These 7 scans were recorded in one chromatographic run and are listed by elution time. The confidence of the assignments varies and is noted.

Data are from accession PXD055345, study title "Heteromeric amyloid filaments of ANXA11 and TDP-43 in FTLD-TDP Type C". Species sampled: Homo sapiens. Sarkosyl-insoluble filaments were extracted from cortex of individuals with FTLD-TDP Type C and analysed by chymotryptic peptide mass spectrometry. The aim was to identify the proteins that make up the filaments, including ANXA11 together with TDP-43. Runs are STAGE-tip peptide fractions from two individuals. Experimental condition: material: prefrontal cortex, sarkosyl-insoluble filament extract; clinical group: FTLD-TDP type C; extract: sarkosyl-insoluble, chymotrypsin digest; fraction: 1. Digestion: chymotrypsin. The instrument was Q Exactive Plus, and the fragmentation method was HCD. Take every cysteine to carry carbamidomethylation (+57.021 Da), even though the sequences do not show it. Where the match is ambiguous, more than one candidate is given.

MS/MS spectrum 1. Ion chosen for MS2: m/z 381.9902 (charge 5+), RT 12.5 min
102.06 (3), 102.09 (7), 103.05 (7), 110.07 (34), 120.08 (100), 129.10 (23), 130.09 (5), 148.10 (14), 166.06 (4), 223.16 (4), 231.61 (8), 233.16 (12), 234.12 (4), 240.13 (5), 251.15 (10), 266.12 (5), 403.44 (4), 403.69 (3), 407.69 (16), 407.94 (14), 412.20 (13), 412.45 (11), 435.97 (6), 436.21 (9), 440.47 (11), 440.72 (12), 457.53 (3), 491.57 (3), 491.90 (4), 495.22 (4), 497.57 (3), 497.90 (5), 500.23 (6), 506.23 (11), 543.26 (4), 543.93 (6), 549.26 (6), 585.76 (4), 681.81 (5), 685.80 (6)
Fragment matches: none
Rank 1: unidentified

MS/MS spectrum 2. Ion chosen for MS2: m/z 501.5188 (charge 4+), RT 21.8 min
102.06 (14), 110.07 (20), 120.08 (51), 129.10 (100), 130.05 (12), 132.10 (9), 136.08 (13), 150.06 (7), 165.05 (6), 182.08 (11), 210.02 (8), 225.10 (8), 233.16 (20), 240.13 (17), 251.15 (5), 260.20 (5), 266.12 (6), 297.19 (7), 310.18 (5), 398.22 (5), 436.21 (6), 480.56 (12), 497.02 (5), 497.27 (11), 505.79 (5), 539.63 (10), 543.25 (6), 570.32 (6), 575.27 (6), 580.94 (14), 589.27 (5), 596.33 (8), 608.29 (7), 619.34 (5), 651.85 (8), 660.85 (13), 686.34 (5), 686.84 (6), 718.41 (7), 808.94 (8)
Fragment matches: none
Rank 1: unassigned

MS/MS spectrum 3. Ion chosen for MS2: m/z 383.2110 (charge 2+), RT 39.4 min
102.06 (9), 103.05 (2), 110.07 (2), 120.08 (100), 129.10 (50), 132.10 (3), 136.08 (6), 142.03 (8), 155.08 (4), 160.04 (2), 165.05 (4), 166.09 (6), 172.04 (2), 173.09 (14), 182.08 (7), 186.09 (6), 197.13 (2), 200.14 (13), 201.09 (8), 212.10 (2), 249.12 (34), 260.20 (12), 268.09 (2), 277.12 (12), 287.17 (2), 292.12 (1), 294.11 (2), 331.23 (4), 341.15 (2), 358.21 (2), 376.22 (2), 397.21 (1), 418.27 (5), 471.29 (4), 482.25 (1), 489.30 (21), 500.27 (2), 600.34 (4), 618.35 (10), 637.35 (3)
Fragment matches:
132.10,y1+ +L
260.20,y2+ +K
331.23,y3+ +A
418.27,y4+ +S
489.30,y5+ +A
618.35,y6+ +E
277.12,b2+ +FE
471.29,y5-H2O+
600.34,y6-H2O+
249.12,a2+
173.09,int EA-CO
200.14,int AK
201.09,int EA
287.17,int SAK
358.21,int ASAK
102.06,immonium E
120.08,immonium F
Rank 1: FEASAKL - moderate; FEAASIK - very low

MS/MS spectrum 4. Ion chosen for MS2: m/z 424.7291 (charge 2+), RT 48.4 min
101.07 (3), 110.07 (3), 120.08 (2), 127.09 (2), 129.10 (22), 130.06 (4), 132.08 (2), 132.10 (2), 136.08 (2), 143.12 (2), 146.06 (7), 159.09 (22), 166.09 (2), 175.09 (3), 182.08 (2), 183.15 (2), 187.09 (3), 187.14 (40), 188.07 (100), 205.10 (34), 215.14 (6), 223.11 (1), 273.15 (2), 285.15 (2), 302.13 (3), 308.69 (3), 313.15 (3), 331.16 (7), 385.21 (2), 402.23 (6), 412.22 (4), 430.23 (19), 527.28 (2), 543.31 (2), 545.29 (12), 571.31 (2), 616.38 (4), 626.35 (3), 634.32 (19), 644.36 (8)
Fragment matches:
205.10,y1+ +W
634.32,y5+
215.14,b2+ +TI
545.29,b5+ +KSD
273.15,b5++
644.36,b6+ +V
187.09,y1-H2O+
527.28,b5-H2O+
626.35,b6-H2O+
187.14,a2+
302.13,int SDV
313.15,int KSD-H2O
331.16,int KSD
430.23,int KSDV
159.09,immonium W
Rank 1: TIKSDVW - very low

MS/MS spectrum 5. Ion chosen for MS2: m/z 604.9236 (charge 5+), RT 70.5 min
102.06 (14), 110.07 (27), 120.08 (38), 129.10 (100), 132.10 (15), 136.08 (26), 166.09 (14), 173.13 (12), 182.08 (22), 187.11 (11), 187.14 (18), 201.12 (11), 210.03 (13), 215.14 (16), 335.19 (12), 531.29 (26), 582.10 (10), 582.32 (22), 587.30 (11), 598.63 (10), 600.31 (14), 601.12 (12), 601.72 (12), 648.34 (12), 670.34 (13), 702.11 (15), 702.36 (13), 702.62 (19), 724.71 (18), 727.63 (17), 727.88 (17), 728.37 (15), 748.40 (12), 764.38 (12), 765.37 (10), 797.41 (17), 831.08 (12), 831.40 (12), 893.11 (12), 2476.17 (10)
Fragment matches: none
Rank 1: unknown

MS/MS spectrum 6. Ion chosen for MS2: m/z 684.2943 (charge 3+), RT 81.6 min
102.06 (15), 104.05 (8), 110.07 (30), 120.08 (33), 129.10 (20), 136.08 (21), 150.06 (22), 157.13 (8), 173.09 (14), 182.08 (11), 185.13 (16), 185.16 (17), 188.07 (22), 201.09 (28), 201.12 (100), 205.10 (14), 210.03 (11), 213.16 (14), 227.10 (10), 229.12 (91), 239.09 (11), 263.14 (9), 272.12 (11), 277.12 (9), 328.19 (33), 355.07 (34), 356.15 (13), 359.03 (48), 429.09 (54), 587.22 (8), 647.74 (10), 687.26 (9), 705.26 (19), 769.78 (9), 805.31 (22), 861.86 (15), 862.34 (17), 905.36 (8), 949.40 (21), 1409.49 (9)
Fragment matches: none
Rank 1: none found

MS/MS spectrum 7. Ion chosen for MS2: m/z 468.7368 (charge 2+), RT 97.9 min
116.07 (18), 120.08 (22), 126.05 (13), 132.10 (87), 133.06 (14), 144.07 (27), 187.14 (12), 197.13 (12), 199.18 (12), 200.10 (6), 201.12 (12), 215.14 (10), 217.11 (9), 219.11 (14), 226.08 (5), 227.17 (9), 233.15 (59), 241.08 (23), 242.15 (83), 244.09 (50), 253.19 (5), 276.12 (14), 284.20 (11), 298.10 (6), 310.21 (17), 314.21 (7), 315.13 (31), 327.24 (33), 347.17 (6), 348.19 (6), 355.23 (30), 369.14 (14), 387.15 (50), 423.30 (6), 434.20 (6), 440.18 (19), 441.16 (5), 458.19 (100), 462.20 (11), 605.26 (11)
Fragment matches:
132.10,y1+ +L
233.15,y2+ +T
144.07,b1+ +(ac)-T
387.15,b3+ +DQ
458.19,b4+ +A
605.26,b5+ +F
215.14,y2-H2O+
314.21,y3-H2O+
241.08,b2-H2O+
369.14,b3-H2O+
440.18,b4-H2O+
441.16,b4-NH3+
116.07,a1+
200.10,int QA
201.12,int VT
219.11,int AF
244.09,int DQ
315.13,int DQA
347.17,int QAF
348.19,int FVT
462.20,int DQAF
120.08,immonium F
Rank 1: (ac)-TDQAFVTL - very high
Bond coverage: 6 of 7
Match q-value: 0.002